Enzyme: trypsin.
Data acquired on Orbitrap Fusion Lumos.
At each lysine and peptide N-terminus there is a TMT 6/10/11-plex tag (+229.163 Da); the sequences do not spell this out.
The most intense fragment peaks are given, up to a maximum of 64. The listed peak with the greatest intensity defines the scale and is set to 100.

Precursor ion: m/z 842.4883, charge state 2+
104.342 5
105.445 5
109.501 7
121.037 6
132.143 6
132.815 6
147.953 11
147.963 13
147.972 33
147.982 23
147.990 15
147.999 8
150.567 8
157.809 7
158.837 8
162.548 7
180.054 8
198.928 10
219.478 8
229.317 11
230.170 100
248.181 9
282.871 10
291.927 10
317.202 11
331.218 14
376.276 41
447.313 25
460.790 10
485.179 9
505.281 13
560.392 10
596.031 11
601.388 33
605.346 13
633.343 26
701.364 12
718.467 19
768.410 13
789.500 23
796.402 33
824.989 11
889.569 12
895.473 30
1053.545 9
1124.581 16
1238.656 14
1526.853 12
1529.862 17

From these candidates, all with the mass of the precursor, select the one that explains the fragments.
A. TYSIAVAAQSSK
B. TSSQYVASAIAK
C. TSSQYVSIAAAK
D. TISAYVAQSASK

Option B: TSSQYVASAIAK.

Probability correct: 99%
Annotated peaks: 230.170 whole tag, 331.218 b1+, 376.276 y1+, 447.313 y2+, 505.281 b3+, 560.392 y3+, 605.346 a4+, 633.343 b4+, 718.467 y5+, 768.410 a5+, 789.500 y6+, 796.402 b5+, 895.473 b6+, 1053.545 b8+, 1124.581 b9+